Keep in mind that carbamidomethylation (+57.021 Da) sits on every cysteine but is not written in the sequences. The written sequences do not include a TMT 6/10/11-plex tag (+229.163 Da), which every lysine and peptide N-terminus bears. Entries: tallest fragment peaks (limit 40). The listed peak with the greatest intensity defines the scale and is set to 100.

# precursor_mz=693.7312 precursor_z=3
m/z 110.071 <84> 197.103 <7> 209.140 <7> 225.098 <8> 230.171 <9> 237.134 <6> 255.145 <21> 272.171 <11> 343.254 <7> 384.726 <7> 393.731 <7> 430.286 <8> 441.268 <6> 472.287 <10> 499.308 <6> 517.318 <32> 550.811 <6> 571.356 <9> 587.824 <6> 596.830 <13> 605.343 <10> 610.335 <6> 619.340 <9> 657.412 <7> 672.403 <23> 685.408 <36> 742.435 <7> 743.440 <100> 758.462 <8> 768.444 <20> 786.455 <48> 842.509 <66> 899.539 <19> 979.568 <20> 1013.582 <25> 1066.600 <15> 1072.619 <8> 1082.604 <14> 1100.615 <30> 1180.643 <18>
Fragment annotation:
imm. H 110.071
y4 842.509
b5 786.455
b4 685.408
b8 1100.615
b5-H2O 768.444
y5 979.568
b8-H2O 1082.604
b9²⁺ 619.340
intact tag 230.171
a5 758.462
a8 1072.619
a2 430.286
a4 657.412
b9-H2O²⁺ 610.335
Peptide call: DLQVTSLNHKYFR
Posterior probability: 25%
Alternative assignments: DLQVTLSNHKYFR - 20%
Two adjacent residues could be the other way round.

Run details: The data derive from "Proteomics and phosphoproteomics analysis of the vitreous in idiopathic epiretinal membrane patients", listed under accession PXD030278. Organism(s): Homo sapiens. Experimental condition: material: vitreous humor. The proteins were cleaved with trypsin. MS instrument: Orbitrap Exploris 480 | fragmentation: HCD.